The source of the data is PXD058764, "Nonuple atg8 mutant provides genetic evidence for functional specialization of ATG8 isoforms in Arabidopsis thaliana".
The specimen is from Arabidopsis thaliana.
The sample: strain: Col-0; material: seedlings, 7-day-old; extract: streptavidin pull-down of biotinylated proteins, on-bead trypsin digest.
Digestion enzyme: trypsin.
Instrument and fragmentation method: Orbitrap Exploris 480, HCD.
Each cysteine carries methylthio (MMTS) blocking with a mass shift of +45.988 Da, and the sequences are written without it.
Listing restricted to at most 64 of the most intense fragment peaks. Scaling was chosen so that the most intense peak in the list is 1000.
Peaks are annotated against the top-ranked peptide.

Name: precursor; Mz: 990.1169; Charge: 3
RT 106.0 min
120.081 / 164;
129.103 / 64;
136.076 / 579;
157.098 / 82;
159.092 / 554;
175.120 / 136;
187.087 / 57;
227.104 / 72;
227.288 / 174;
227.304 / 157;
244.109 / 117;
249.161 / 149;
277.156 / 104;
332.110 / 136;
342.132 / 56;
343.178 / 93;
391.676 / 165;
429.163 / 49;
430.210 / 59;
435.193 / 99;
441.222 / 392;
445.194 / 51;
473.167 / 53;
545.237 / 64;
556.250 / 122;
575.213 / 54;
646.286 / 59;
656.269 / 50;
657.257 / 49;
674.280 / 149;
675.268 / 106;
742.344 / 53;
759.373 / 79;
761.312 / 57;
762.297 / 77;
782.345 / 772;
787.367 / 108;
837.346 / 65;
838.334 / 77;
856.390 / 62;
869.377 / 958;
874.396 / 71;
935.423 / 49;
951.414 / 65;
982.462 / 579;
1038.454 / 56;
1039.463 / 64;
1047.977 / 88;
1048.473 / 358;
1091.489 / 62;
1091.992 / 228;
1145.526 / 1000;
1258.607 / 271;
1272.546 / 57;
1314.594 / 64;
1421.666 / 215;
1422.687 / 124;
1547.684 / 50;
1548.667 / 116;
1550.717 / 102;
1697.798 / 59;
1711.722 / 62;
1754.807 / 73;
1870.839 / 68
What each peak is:
y1 +R	175.120
y3 +HE	441.222
y4 +D	556.250
y6 +PE	782.345
y6^2	391.676
y7 +S	869.377
y7^2	435.193
y8 +L	982.462
y9 +Y	1145.526
y10 +I	1258.607
y11 +Y	1421.666
y12 +Q(+0.98)	1550.717
y13 +F	1697.798
y14 +G	1754.807
y17^2 +PEN	1047.977
y18^2 +S	1091.489
b2 +VG	157.098
b3 +W	343.178
b4 +S	430.210
b5 +D	545.237
b6 +E	674.280
b7 +I	787.367
b8 +S	874.396
y17-17^2	1039.463
b6-18	656.269
b8-18	856.390
a2	129.103
a6	646.286
a7	759.373
int PE	227.104
int GW	244.109
int YI-28	249.161
int YI	277.156
int SDE	332.110
int PED	342.132
int SPED	429.163
int SDEI	445.194
immonium F	120.081
immonium Y	136.076
immonium W	159.092
Putative peptide: VGWSDEISPENGFQ(+0.98)YIYLSPEDHER (90%); else VGWSDEISPEN(+0.98)GFQYIYLSPEDHER (10%)
Calculated mass: 2967.3199 Da; Mass error: +3.0 ppm; Matched intensity: 78%; Bond coverage: 19 of 24; Measured neutral mass: 2967.329 Da